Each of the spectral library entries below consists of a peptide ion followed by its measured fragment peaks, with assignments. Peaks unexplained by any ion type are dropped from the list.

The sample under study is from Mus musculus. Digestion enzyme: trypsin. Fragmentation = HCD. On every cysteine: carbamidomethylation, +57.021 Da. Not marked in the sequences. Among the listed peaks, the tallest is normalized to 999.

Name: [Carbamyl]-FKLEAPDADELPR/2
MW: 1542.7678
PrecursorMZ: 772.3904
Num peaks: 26
120.081 103 imm F
163.087 48 a1
175.119 33 y1
243.134 25 int LE
255.146 62 y2-NH3
272.172 118 y2
302.151 90 b2-NH3
314.172 22 int LEA
319.176 95 b2
385.256 91 y3
404.268 19 a3
414.249 126 b3-H2O
432.262 203 b3
442.266 97 int KLEA
514.299 302 y4
561.306 63 b4
632.342 19 b5
677.355 72 y12++
700.362 284 y6
815.391 56 y7
912.443 999 y8
983.481 568 y9
1094.513 121 y10-H2O
1112.524 620 y10
1208.577 18 y11-NH3
1225.608 513 y11
Assignment confidence: 85%

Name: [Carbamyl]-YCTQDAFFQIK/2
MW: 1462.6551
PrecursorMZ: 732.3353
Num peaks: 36
101.072 128 imm Q
120.081 304 imm F
129.103 193 y1-H2O
130.087 251 y1-NH3
133.043 773 imm C(cam)
136.076 999 imm Y
147.113 322 y1
179.082 724 a1
207.077 322 b1
234.091 145 int CT-CO
260.197 362 y2
262.086 135 int CT
276.135 244 int FQ
315.131 58 int QDA
334.140 254 int DAF
345.141 65 int TQD
367.107 294 b2
370.246 212 y3-H2O
371.228 247 y3-NH3
372.134 65 int CTQ-H2O
388.257 282 y3
390.145 56 int CTQ
416.176 51 int TQDA
423.203 154 int FFQ
481.210 53 int DAFF
494.241 108 int AFFQ
505.171 173 int CTQD
535.324 640 y4
682.393 403 y5
711.238 61 b5
753.430 412 y6
868.459 645 y7
979.491 307 y8-NH3
996.516 309 y8
1097.564 586 y9
1257.595 98 y10
Assignment confidence: 90%

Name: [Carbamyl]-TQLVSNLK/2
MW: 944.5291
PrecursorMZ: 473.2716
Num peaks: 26
101.071 424 imm Q
129.103 191 y1-H2O
130.087 75 y1-NH3
145.061 154 b1
147.113 261 y1
185.165 79 int LV-CO
202.082 196 int SN
213.160 58 int LV
255.109 625 b2-H2O
260.197 205 y2
273.120 230 b2
283.140 45 int VSN-H2O
301.151 185 int VSN
315.165 67 int SNL
357.214 55 y3-NH3
374.241 193 y3
386.204 47 b3
392.240 168 y7-H2O++
414.235 162 int LVSN
443.263 51 y4-H2O
444.244 71 y4-NH3
461.272 999 y4
560.341 937 y5
673.423 947 y6
784.456 199 y7-NH3
801.486 82 y7
Assignment confidence: 90%

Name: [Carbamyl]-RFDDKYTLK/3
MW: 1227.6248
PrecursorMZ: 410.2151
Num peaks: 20
120.081 380 imm F
129.102 999 y1-H2O
130.086 586 y1-NH3
136.076 426 imm Y
147.113 616 y1
200.114 168 b1
237.123 72 int YT-CO
247.108 61 int YT-H2O
260.197 255 y2
265.118 58 int YT
318.192 37 y5-NH3++
361.246 220 y3
384.219 59 y6++
445.185 216 b3-NH3
462.209 608 b3
506.298 60 y4-H2O
524.309 320 y4
560.210 205 b4-NH3
577.237 446 b4
705.332 70 b5
Assignment confidence: 90%